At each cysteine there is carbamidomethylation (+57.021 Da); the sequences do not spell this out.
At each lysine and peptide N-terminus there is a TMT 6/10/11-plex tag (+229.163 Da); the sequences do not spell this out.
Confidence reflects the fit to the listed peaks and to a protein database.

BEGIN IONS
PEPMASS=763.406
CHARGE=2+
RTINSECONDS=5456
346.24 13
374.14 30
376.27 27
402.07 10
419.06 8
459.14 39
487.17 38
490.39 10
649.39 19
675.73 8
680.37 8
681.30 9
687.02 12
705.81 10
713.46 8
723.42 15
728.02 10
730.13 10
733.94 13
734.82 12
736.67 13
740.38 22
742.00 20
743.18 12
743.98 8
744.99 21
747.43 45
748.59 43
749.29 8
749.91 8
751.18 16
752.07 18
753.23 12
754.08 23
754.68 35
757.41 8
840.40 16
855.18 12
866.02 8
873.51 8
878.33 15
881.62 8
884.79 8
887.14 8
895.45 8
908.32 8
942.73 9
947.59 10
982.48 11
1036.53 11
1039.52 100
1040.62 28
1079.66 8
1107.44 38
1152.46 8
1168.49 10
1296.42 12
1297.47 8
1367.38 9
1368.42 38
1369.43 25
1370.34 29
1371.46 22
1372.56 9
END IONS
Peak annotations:
  346.24 a2
  374.14 b2
  402.07 y3-NH3
  419.06 y3
  459.14 a3
  487.17 b3
  490.39 y4
  740.38 y6
  754.68 parent-H2O++
  873.51 b7
  1036.53 b8
  1039.52 y9
  1040.62 y9 isotope
  1107.44 b9
  1152.46 y10
Best candidate: GSIPAMSYAPFR
Assignment confidence: firm, 99%
Measured neutral mass: 1524.797 Da
Residues the ladder does not order: G1-S2, P4-M6, P10-R12

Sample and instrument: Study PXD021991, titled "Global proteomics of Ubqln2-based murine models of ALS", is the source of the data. Species in the dataset: Homo sapiens and Mus musculus. Digestion was done with trypsin. Fragmentation type: CID. Fragment masses are of low resolution, good to about 0.5 m/z.